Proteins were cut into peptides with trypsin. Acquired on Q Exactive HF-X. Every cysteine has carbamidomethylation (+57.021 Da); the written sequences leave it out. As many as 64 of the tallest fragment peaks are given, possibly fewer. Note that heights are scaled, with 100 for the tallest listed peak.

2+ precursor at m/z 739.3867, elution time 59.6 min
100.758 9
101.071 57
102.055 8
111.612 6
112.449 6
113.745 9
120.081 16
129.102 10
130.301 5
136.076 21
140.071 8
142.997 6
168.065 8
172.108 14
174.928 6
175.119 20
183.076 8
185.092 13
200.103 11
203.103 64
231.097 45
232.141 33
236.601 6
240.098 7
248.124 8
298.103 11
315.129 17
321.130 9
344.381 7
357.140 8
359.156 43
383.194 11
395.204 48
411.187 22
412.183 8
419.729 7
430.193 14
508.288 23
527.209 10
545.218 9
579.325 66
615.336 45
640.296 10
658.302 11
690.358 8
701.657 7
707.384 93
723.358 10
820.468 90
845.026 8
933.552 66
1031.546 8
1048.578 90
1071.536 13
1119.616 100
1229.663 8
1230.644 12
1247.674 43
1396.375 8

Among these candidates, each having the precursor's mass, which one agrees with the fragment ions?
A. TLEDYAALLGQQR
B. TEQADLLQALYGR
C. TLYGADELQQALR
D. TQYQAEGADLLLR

The answer is B. Looking at matched b and y ions, we get 1 for A, 16 for B, 1 for C and 1 for D.

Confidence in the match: high, 99%
Fragment assignments: immonium Q 101.071; immonium E 102.055; immonium Y 136.076; internal-QA-CO 172.108; y1 175.119; internal-QA 200.103; a2 203.103; b2 231.097; y2 232.141; internal-QAD 315.129; b3 359.156; y3 395.204; b4-H2O 412.183; b4 430.193; y4 508.288; b5-H2O 527.209; b5 545.218; y5 579.325; y11-H2O++ 615.336; b6-H2O 640.296; b6 658.302; y6-NH3 690.358; y6 707.384; y7 820.468; y8 933.552; y9-NH3 1031.546; y9 1048.578; y10 1119.616; y11-H2O 1229.663; y11-NH3 1230.644; y11 1247.674